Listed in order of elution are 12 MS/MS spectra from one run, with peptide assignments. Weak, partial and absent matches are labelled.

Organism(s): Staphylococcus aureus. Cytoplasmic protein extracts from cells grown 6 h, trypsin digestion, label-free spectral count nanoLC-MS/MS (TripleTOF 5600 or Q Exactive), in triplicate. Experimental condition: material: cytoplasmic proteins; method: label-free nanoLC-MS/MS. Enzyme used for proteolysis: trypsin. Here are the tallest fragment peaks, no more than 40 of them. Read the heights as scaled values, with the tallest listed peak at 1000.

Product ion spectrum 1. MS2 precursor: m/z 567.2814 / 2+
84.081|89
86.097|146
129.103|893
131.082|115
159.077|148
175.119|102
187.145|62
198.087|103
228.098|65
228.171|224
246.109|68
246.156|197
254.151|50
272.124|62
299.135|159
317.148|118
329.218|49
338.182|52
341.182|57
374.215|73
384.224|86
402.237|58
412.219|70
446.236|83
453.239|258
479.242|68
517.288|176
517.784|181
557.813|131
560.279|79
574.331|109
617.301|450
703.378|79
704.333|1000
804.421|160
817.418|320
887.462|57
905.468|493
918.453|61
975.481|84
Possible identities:
#1 ASGTLSGGEAQR (prob. 0.99)
Calculated monoisotopic mass: 1132.5473 Da
Backbone bonds with an ion: 7 of 11
Protein's organism: Staphylococcus aureus
Residues the ladder does not order: A1-S2, G3-T4, G8-E9, A10-Q11
Assignments:
Imm-L/I 86.097
a2 131.082
b2 159.077
y1 175.119
b3-H2O 198.087
internal SGT-H2O 228.098
internal SGT 246.109
b4-H2O 299.135
b4 317.148
y3 374.215
b5-H2O 412.219
y10-H2O^2 479.242
y5 560.279
y6 617.301
y7 704.333
y8 817.418
y10 975.481
Probable co-eluting peptide: VKTTEKAEAR (2+), giving b2 228.171, y2 246.156, b3 329.218, y4 446.236, y5 574.331, y6 703.378, y7 804.421, y8 905.468

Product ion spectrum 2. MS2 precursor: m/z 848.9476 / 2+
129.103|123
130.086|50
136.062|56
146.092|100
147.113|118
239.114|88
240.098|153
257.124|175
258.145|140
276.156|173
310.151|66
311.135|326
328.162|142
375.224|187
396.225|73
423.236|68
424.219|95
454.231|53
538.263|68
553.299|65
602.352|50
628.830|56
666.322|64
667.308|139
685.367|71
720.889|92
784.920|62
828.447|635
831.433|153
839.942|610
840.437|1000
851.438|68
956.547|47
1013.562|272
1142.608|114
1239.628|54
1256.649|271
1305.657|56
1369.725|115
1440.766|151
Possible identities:
#1 QQALNEGKPENIVEK (prob. 0.99)
Calculated monoisotopic mass: 1695.8792 Da
Backbone bonds with an ion: 12 of 14
Protein's organism: Staphylococcus aureus
Residues the ladder does not order: P9-E10, N11-I12
Assignments:
y1-H2O 129.103
y1-NH3 130.086
y1 147.113
b2-H2O 239.114
b2-NH3 240.098
b2 257.124
y2-H2O 258.145
y2 276.156
b3-H2O 310.151
b3-NH3 311.135
b3 328.162
y3 375.224
b4-H2O 423.236
b4-NH3 424.219
internal PENI 454.231
b5-NH3 538.263
internal PENIV 553.299
y5 602.352
y11^2 628.830
b6-H2O 666.322
b6-NH3 667.308
y12^2 685.367
y13^2 720.889
y14^2 784.920
y7 828.447
prec-H2O^2 839.942
prec-NH3^2 840.437
b8-H2O 851.438
y8 956.547
y9 1013.562
y10 1142.608
y11-NH3 1239.628
y11 1256.649
y12 1369.725
y13 1440.766

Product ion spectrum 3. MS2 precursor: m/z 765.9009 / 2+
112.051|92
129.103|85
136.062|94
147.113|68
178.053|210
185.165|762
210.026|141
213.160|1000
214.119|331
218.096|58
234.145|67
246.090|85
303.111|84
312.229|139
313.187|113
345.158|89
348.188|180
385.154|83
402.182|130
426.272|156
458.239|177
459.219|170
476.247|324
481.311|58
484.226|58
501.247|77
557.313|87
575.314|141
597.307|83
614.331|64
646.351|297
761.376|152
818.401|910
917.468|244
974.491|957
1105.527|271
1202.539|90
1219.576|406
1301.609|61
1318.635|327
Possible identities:
#1 IVVNMGVGDAVQNSK (prob. 0.99)
Calculated monoisotopic mass: 1529.7872 Da
Backbone bonds with an ion: 13 of 14
Protein's organism: Staphylococcus aureus
Residues the ladder does not order: I1-V2
Assignments:
y1-H2O 129.103
y1 147.113
a2 185.165
b2 213.160
internal VN 214.119
internal NM-CO 218.096
y2 234.145
internal NM 246.090
internal NMG 303.111
b3 312.229
internal VVN 313.187
internal VNM 345.158
y3 348.188
internal VNMG 402.182
b4 426.272
y4-H2O 458.239
y4-NH3 459.219
y4 476.247
b5 557.313
y5 575.314
b6-NH3 597.307
b6 614.331
y6 646.351
y7 761.376
y8 818.401
y9 917.468
y10 974.491
y11 1105.527
y12-NH3 1202.539
y12 1219.576
y13-NH3 1301.609
y13 1318.635

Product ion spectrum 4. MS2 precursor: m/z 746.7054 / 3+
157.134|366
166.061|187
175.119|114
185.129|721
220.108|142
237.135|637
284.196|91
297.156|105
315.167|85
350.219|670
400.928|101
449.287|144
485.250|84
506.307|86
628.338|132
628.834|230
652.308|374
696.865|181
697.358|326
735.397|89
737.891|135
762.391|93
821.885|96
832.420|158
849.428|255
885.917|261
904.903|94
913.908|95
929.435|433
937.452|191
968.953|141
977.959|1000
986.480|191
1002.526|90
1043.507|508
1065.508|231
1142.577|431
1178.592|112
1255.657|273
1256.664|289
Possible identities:
#1 ALVPSGASTGEHEAVELRDGDK (prob. 0.90)
Calculated monoisotopic mass: 2237.0924 Da
Backbone bonds with an ion: 7 of 21
Residues the ladder does not order: A1-L2, G6-A7, S8-E13, A14-V15, E16-K22
Assignments:
a2 157.134
b2 185.129
b3 284.196
y19^3 652.308
y15^2 821.885
y7 832.420
y17^2 885.917
y18^2 929.435
y19-H2O^2 968.953
y19^2 977.959
y9 1002.526

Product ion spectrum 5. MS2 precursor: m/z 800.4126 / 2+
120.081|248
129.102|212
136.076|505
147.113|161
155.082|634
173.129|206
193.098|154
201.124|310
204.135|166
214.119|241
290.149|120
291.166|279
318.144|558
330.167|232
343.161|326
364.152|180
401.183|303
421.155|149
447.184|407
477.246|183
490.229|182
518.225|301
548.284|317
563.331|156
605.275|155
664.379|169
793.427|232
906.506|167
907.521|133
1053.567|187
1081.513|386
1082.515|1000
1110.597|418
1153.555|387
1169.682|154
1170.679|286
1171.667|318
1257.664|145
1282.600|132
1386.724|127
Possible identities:
#1 VNEFGFIETPYRK (prob. 0.99)
Calculated monoisotopic mass: 1598.8093 Da
Backbone bonds with an ion: 9 of 12
Protein's organism: Staphylococcus aureus
Residues the ladder does not order: V1-N2, P10-R12
Assignments:
Imm-F 120.081
y1-H2O 129.102
Imm-Y 136.076
y1 147.113
b2 214.119
b3 343.161
b4 490.229
y4 563.331
y5 664.379
y6 793.427
y7 906.506
y8 1053.567
y9 1110.597
y10 1257.664

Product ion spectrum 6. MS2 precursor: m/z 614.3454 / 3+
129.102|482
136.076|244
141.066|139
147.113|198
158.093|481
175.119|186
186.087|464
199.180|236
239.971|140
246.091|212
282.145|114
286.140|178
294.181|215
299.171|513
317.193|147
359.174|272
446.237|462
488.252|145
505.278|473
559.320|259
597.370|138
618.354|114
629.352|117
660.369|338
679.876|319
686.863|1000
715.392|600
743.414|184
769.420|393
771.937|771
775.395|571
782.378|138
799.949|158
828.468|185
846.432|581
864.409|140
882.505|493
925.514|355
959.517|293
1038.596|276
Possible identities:
#1 DGLAAGKGVIIADTIEAAR (prob. 0.99)
Calculated monoisotopic mass: 1840.0054 Da
Backbone bonds with an ion: 10 of 18
Protein's organism: Staphylococcus aureus
Residues the ladder does not order: D1-L3, A4-V9
Assignments:
y1-NH3 158.093
y1 175.119
b3 286.140
y3 317.193
y4 446.237
y5 559.320
y6 660.369
b9 769.420
y7 775.395
y8 846.432
b10 882.505
y9 959.517

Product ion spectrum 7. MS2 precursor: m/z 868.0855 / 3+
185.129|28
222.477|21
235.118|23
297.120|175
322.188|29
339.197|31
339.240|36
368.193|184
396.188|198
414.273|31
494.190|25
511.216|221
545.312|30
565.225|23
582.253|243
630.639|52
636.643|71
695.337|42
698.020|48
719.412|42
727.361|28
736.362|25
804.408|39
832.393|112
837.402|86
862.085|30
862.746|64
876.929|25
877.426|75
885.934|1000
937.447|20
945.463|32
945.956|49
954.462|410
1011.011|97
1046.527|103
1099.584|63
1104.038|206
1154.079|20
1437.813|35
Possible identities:
#1 [-17.0265]-QANVDAIHPGYGFLSENEQFARR (prob. 0.90)
Calculated monoisotopic mass: 2601.2360 Da
Backbone bonds with an ion: 9 of 22
Protein's organism: Staphylococcus aureus
Residues the ladder does not order: Q1-N3, G10-Y11, G12-E18, Q19-R23
Assignments:
internal AI 185.129
internal HP 235.118
b3 297.120
internal AIH 322.188
y5^2 339.197
a4 368.193
b4 396.188
b5-NH3 494.190
b5 511.216
b6-NH3 565.225
b6 582.253
b7 695.337
y12^2 727.361
b8 832.393
y14^2 837.402
prec-H2O^3 862.085
y15-H2O^2 876.929
y15-NH3^2 877.426
y15^2 885.934
y16-H2O^2 945.463
y16-NH3^2 945.956
y16^2 954.462
y17^2 1011.011
y18^2 1046.527
y19^2 1104.038

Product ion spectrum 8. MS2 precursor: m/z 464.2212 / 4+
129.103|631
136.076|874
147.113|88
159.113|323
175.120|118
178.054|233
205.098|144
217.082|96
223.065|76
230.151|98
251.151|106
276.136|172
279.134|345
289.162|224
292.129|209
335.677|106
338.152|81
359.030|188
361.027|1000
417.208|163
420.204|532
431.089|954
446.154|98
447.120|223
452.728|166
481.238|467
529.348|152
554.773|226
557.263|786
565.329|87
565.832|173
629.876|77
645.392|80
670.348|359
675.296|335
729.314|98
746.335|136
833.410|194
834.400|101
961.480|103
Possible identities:
#1 TKTDNDAFGAYLHMGGR (prob. 0.99)
Calculated monoisotopic mass: 1852.8526 Da
Backbone bonds with an ion: 11 of 16
Protein's organism: Staphylococcus aureus
Residues the ladder does not order: T1-K2, T3-D6
Assignments:
Imm-Y 136.076
y1 175.120
internal FG 205.098
internal TD 217.082
b2 230.151
internal LH 251.151
internal AFG 276.136
y5^2 279.134
y3 289.162
internal GAY 292.129
y6^2 335.677
b6^2 338.152
y7^2 417.208
y4 420.204
internal TDND 446.154
y8^2 452.728
y9^2 481.238
y10^2 554.773
y5 557.263
y6 670.348
b6 675.296
b7 746.335
y7 833.410

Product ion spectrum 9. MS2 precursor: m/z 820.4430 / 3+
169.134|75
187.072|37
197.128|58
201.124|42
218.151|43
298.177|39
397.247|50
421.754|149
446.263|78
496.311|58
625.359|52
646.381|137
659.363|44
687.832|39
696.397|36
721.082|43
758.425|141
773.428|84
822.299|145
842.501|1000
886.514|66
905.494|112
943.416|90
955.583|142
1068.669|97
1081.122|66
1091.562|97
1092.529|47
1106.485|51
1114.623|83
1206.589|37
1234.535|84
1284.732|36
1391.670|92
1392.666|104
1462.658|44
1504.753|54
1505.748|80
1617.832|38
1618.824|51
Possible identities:
#1 KIGMTQVFGENGELIPVTVVEAK (prob. 0.90)
Calculated monoisotopic mass: 2458.3141 Da
Backbone bonds with an ion: 10 of 22
Protein's organism: Staphylococcus aureus
Residues the ladder does not order: K1-Q6, G9-E10, N11-E13, P16-V17, T18-V19, V20-E21, A22-K23
Assignments:
internal PV-CO 169.134
internal GE 187.072
internal PV 197.128
y2-NH3 201.124
y2 218.151
internal PVT 298.177
internal PVTV 397.247
y8^2 421.754
y4 446.263
internal PVTVV 496.311
internal PVTVVE 625.359
y6 646.381
b6 659.363
b7 758.425
y8 842.501
b8 905.494
y9 955.583
y10 1068.669
b10 1091.562
b13 1391.670
b13 iso1 1392.666
b14 1504.753
b14 iso1 1505.748
b15 1617.832
b15 iso1 1618.824

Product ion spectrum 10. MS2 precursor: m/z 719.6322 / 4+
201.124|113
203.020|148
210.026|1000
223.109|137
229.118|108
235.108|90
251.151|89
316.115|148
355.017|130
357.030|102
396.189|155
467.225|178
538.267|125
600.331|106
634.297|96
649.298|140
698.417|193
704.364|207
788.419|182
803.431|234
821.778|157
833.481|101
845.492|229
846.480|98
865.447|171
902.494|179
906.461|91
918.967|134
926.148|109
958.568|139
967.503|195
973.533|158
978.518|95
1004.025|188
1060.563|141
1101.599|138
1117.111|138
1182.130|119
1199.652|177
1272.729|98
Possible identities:
#1 VGEEVEIIGLHDTSKTTVTGVEMFRK (prob. 0.60)
Assignments:
y16^2 918.967
y25^3 926.148
y8 967.503
y18^2 1004.025
y19^2 1060.563
y20^2 1117.111

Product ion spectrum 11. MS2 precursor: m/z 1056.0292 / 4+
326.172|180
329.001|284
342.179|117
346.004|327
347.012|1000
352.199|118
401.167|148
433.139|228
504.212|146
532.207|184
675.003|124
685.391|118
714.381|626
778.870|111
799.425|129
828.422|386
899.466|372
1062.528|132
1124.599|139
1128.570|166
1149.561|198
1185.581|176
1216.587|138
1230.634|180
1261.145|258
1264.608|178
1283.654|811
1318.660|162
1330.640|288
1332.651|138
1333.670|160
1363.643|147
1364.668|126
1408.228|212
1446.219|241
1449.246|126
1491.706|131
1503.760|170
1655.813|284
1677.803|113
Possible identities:
#1 AMDDVGGDITKINPEVPVDLVIDHSVQVDSYANPEALER (prob. 0.90)
Calculated monoisotopic mass: 4220.0583 Da
Backbone bonds with an ion: 15 of 38
Protein's organism: Staphylococcus aureus
Residues the ladder does not order: A1-D4, G6-I12, P14-E15, P17-V18, D19-H24, S25-V26, V28-D29, P34-R39
Assignments:
internal PEV 326.172
b4 433.139
a5 504.212
b5 532.207
y6 714.381
b15^2 778.870
y7 828.422
y8 899.466
y9 1062.528
y10 1149.561
y21^2 1185.581
b12 1216.587
y34^3 1230.634
y23^2 1283.654
b13 1330.640
y12 1363.643
y26^2 1446.219
y13 1491.706
b16 1655.813
y15 1677.803

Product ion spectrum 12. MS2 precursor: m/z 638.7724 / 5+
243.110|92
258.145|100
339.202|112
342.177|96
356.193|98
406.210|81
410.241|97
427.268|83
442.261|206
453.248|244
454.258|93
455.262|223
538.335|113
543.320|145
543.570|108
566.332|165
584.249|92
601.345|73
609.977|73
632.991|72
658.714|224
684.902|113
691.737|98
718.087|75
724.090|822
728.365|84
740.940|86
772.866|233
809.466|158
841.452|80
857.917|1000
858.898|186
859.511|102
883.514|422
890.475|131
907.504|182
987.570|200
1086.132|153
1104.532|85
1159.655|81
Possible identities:
#1 VGNALPLQNIPVGTVVHNIELKPGKGGQIAR (prob. 0.90)
Calculated monoisotopic mass: 3188.8146 Da
Backbone bonds with an ion: 10 of 30
Protein's organism: Staphylococcus aureus
Residues the ladder does not order: V1-A4, P6-N9, G13-V16, N18-K22, P23-K25, G26-R31
Assignments:
internal QN 243.110
internal VGT 258.145
internal PLQ 339.202
b4 342.177
internal LQN 356.193
a5 427.268
y9^2 442.261
internal PLQN 453.248
b5 455.262
internal PLQNI 566.332
y6 601.345
y19^3 658.714
y20^3 691.737
y21^3 724.090
y14^2 740.940
y15^2 809.466
y9 883.514
b9-NH3 890.475
b9 907.504
y19^2 987.570